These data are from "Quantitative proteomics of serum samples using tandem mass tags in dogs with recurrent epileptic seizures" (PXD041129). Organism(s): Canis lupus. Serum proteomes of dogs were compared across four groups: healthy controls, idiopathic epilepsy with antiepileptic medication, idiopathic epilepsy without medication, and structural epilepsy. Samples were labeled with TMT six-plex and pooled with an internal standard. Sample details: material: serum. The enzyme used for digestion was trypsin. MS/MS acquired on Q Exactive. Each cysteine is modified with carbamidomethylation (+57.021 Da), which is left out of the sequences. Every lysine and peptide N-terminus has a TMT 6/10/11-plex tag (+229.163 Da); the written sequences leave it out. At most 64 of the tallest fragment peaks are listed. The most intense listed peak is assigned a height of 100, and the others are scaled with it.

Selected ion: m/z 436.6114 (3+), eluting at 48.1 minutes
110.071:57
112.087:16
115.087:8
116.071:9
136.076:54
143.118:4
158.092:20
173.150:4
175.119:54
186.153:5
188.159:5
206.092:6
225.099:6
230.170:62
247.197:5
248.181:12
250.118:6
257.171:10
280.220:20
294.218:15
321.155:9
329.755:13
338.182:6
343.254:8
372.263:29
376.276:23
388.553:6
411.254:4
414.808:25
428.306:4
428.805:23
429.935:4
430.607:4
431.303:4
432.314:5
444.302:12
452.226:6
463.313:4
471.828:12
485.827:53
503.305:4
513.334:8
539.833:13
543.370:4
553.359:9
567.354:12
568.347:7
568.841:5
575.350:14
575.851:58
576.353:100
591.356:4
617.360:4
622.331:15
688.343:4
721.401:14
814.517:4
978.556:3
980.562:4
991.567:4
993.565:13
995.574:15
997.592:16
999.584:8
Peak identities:
* 175.119 = y1
* 338.182 = y2
* 452.226 = y3
* 622.331 = y5
* 721.401 = y6
* 294.218 = b1(2+)
* 372.263 = b3(2+)
* 428.805 = b4(2+)
* 485.827 = b5(2+)
* 567.354 = b6(2+)
* 158.092 = y1-NH3
* 321.155 = y2-NH3
* 430.607 = precursor-H2O(3+)
* 112.087 = imm(R-NH3)
* 136.076 = imm(Y)
* 230.170 = whole tag
Candidates: {"KVGINYR": 0.99}
Mods: only the fixed ones | Calculated mass: 1306.8127 Da | Precursor error: -0.3 ppm | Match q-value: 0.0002 | Organism: Canis lupus | Observed mass: 1306.812 Da | Order not fixed by the main ion series: none